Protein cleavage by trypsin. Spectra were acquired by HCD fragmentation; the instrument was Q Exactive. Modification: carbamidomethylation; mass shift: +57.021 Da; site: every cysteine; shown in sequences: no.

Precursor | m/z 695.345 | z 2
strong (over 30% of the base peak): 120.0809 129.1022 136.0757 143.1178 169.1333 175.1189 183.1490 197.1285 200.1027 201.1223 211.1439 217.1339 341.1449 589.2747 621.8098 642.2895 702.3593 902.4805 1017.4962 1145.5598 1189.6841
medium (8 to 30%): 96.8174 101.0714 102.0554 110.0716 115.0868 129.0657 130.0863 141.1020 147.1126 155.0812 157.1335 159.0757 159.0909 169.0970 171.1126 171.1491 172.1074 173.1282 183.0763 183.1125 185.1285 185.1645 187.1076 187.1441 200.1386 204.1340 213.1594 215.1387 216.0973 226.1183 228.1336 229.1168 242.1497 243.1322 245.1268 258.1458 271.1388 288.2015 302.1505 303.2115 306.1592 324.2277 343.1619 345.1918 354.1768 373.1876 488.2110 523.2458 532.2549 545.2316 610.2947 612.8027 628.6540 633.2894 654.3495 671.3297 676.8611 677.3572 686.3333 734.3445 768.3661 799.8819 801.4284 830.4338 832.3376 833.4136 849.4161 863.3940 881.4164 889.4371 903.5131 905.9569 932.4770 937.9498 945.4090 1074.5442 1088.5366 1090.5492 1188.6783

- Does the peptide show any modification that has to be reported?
  No, none.

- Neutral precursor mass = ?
  With 1.00728 as the proton mass, (m/z − 1.00728) × 2 = 1388.675 Da.

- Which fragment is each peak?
  175.1189 (y(1) +R), 306.1592 (y(2) +M), 532.2549 (y(4) +PE), 589.2747 (y(5) +G), 702.3593 (y(6) +L), 902.4805 (y(8) +TV), 1017.4962 (y(9) +D), 1088.5366 (y(10) +A), 1145.5598 (y(11) +G), 621.8098 (y(12)^2 +P), 245.1268 (b(2) +FP), 302.1505 (b(3) +G), 373.1876 (b(4) +A), 488.2110 (b(5) +D), 612.8027 (y(12)-H2O^2), 217.1339 (a(2)), 345.1918 (a(4)), 686.3333 (precursor-H2O^2), 226.1183 (internal-PGA), 341.1449 (internal-PGAD), 102.0554 (imm. E), 120.0809 (imm. F)

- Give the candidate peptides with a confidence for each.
  FPGADTVLGPEMR - 99%

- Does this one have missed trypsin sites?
  Missed cleavages: none.

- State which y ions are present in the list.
  y1, y2, y4, y5, y6, y8, y9, y10, y11 and y12.